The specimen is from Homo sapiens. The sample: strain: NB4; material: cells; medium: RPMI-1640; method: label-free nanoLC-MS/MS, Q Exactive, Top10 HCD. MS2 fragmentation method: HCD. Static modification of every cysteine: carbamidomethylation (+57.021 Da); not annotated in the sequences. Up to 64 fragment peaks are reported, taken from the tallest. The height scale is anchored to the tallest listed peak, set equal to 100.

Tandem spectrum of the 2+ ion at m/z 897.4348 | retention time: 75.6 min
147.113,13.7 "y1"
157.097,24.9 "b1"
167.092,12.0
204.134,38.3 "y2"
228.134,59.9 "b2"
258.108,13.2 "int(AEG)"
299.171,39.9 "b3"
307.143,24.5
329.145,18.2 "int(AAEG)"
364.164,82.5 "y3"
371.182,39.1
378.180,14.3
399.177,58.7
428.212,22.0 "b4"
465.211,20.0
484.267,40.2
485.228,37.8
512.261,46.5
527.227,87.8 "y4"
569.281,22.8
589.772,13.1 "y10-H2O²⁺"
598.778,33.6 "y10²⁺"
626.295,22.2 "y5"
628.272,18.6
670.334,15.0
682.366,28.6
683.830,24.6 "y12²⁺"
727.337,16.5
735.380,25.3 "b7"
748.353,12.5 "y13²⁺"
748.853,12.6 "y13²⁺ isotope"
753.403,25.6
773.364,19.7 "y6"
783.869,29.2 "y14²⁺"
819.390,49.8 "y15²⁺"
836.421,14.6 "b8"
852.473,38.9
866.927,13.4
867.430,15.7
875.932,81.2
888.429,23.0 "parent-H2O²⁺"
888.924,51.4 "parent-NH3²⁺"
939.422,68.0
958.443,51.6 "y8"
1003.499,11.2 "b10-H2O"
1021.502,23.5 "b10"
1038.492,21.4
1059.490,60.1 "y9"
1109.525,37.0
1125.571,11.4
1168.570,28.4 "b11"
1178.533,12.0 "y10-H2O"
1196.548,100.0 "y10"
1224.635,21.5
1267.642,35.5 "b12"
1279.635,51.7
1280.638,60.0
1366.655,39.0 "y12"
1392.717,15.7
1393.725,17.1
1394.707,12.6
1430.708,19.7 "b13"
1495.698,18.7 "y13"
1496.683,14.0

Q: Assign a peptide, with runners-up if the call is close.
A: (+43.01)-IAAEGIHTGQFVYCGK, 99%